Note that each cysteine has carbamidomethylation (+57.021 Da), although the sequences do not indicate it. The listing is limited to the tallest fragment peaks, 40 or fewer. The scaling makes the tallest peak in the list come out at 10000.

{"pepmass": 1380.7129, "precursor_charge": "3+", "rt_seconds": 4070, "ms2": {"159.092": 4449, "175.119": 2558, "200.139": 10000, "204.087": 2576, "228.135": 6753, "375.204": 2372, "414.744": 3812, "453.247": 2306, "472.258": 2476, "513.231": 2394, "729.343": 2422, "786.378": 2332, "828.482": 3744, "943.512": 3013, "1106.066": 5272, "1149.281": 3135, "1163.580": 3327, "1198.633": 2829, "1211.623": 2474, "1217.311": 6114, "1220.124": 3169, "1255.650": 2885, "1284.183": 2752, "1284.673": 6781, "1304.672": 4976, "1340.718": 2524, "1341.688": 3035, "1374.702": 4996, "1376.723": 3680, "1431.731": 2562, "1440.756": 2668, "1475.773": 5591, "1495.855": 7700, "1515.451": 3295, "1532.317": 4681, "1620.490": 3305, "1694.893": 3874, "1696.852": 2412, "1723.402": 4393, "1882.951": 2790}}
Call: NIFN[Deamidated]GFGPEVIAQALKIDLQTAQQLQNQDDNRGNIVR picked at isotope +1
Estimated confidence: high
PTMs: deamidation on N4
Chemical formula: C179H288N54O59
Cleavages seen: 13 of 36
Stretches of unproven order: N1-I2, N4-F6, P8-V10, A12-A14, L15-K16, L19-D29, N31-V36
Matched peaks: y1 at 175.119 | a2 at 200.139 | b2 at 228.135 | b3 at 375.204 | y7++ at 414.744 | y8++ at 472.258 | y7 at 828.482 | y8 at 943.512 | y19++ at 1106.066 | y20++ at 1163.580 | y21++ at 1220.124 | y34+++ at 1255.650 | y35+++ at 1304.672 | y23++ at 1340.718 | p-NH3+++ at 1374.702 | y26++ at 1475.773 | y27++ at 1532.317 | y30++ at 1694.893 | y31++ at 1723.402

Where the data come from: The sample derives from Arabidopsis thaliana. Experimental condition: strain: Columbia-0; material: germinating seeds; genotype: wild type; extract: total protein, chloroform/methanol precipitation, tryptic digest. Protein cleavage by trypsin. Instrument = Q Exactive HF; fragmentation = HCD.